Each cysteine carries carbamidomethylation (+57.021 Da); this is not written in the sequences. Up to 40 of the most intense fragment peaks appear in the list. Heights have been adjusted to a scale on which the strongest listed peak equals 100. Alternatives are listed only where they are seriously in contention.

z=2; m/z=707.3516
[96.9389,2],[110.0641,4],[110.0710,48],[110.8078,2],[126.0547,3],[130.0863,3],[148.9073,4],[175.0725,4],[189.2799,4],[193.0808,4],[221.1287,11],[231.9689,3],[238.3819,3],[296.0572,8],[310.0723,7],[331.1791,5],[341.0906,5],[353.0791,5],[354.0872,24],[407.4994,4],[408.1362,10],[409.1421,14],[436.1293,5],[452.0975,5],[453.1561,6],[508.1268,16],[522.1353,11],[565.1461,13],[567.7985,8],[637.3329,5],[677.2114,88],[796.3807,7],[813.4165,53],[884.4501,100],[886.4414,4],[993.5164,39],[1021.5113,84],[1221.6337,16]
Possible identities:
* RLLEGEDAHLSSS (likely)
Precursor neutral mass: 1412.689 Da
Ions assigned: 193.0808 [y2+] | 813.4165 [b7+] | 884.4501 [b8+] | 1021.5113 [b9+] | 567.7985 [b10++] | 1221.6337 [b11+] | 175.0725 [y2-H2O+] | 796.3807 [b7-NH3+] | 993.5164 [a9+] | 110.0710 [immonium H]

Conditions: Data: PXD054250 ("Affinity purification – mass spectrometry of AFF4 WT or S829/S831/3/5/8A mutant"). Sample origin: Homo sapiens. Sample conditions: strain: HEK293T; material: cells; treatment: insulin; dose: 100 nM; time: 30 min; extract: anti-FLAG immunoprecipitation. Digestion enzyme: trypsin. What were the spectra measured on? Orbitrap Fusion Lumos. Charge deconvolution was applied to those fragments whose charge was readable.